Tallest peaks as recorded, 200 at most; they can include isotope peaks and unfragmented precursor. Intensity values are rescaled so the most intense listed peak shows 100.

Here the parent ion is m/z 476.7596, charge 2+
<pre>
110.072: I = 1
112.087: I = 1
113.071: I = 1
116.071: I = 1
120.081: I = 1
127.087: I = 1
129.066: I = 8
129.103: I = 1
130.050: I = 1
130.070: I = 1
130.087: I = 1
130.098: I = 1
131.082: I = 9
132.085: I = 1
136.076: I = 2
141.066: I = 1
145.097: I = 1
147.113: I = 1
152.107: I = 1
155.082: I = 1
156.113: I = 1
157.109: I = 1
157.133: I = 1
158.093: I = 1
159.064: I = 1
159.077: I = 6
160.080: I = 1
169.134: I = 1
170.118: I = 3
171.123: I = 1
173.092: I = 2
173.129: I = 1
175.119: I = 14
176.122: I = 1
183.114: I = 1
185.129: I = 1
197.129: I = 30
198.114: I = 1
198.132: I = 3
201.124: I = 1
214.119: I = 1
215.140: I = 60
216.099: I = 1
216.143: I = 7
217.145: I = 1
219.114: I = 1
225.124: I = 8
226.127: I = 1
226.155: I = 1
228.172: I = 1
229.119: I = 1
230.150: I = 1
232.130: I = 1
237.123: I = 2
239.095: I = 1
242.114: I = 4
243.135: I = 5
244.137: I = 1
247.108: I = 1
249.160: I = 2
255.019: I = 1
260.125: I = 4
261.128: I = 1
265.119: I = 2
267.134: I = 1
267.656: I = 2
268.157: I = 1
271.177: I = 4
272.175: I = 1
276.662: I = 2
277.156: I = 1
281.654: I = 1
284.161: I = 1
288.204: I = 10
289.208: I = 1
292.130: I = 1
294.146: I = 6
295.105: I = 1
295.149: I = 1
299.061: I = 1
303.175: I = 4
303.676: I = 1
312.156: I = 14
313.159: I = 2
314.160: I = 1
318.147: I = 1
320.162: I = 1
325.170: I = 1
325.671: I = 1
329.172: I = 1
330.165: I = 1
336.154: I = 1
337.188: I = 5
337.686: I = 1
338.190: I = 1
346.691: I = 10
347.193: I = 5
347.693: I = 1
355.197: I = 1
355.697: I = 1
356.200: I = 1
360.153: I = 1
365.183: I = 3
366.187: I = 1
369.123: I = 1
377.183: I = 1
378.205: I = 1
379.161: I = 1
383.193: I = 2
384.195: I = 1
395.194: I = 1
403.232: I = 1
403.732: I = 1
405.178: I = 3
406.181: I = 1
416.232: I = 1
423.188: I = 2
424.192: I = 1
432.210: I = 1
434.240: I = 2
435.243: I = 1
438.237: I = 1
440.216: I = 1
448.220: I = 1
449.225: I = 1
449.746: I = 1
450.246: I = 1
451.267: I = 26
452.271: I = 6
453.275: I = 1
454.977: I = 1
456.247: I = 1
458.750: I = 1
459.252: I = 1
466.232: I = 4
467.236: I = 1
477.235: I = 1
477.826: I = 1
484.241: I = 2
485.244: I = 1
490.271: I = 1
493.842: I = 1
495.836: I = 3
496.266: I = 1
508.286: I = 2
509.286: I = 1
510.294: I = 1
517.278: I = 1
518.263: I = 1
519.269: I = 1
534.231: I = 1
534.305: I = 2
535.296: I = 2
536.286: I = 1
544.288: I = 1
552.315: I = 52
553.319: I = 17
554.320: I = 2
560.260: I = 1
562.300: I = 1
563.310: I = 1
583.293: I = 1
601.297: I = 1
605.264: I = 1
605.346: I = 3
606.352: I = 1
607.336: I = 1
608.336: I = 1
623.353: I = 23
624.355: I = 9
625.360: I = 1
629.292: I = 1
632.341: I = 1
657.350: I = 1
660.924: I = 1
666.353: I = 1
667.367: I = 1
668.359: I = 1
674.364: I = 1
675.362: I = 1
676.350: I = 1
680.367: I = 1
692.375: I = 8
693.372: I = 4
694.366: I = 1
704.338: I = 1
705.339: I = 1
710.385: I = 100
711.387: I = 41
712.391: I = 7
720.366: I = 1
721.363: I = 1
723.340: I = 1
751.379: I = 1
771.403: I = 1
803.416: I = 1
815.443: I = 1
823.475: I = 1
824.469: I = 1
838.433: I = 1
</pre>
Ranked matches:
  EISATYIR (confidence 99%)
Modified residues: none
Calculated mass: 951.5025 Da
Error: +2.2 ppm
Intensity explained: 81%
From protein: Nicotinamide/nicotinic acid mononucleotide adenylyltransferase 3 (NMNAT3, Q96T66)
Residues: 199-206
Neutral mass: 951.505 Da
Order not fixed by the main ion series: none
Matched peaks: 710.385 (y6+), 215.140 (a2+), 552.315 (y4+), 711.387 (y6+ isotope), 451.267 (y3+), 623.353 (y5+), 553.319 (y4+ isotope), 312.156 (b3-H2O+), 175.119 (y1+), 346.691 (y6-H2O++), 288.204 (y2+), 624.355 (y5+ isotope), 131.082 (int(SA-CO)), 225.124 (b2-H2O+), 692.375 (y6-H2O+), 216.143 (a2+ isotope), 712.391 (y6+ 2nd isotope), 452.271 (y3+ isotope), 159.077 (int(SA)), 243.135 (b2+), 347.193 (y6-H2O++ isotope), 271.177 (y2-NH3+), 693.372 (y6-H2O+ isotope), 260.125 (int(SAT)), 242.114 (int(SAT-H2O)), 303.175 (y5-H2O++), 605.346 (y5-H2O+), 136.076 (Imm-Y), 434.240 (y3-NH3+), 484.241 (b5-H2O+), 313.159 (b3-H2O+ isotope), 237.123 (int(TY-CO)), 265.119 (int(TY)), 267.656 (y4-H2O++), 249.160 (int(YI-CO)), 554.320 (y4+ 2nd isotope), 534.305 (y4-H2O+), 383.193 (b4-H2O+), 423.188 (int(SATY)), 276.662 (y4++), 173.092 (int(AT)), 289.208 (y2+ isotope), 625.360 (y5+ 2nd isotope), 158.093 (y1-NH3+), 823.475 (y7+), 277.156 (int(YI)), 201.124 (int(IS)), 141.066 (int(SA-H2O)), 606.352 (y5-H2O+ isotope), 226.127 (b2-H2O+ isotope), 347.693 (y6-H2O++ 2nd isotope), 303.676 (y5-H2O++ isotope), 145.097 (int(AT-CO)), 453.275 (y3+ 2nd isotope), 176.122 (y1+ isotope), 244.137 (b2+ isotope), 173.129 (int(IS-CO)), 268.157 (y4-H2O++ isotope), 485.244 (b5-H2O+ isotope), 435.243 (y3-NH3+ isotope), 247.108 (int(TY-H2O)), 330.165 (b3+), 132.085 (int(SA-CO) isotope), 403.232 (y7-H2O++), 424.192 (int(SATY) isotope), 318.147 (int(ATY-H2O)), 378.205 (int(TYI)), 183.114 (int(IS-H2O)), 155.082 (int(AT-H2O)), 336.154 (int(ATY)), 112.087 (Imm-R-NH3), 160.080 (int(SA) isotope), 217.145 (a2+ 2nd isotope), 314.160 (b3-H2O+ 2nd isotope), 384.195 (b4-H2O+ isotope), 157.109 (y1-H2O+), 261.128 (int(SAT) isotope), 403.732 (y7-H2O++ isotope)

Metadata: The sample analysed here came from Homo sapiens. Fragmentation used: HCD.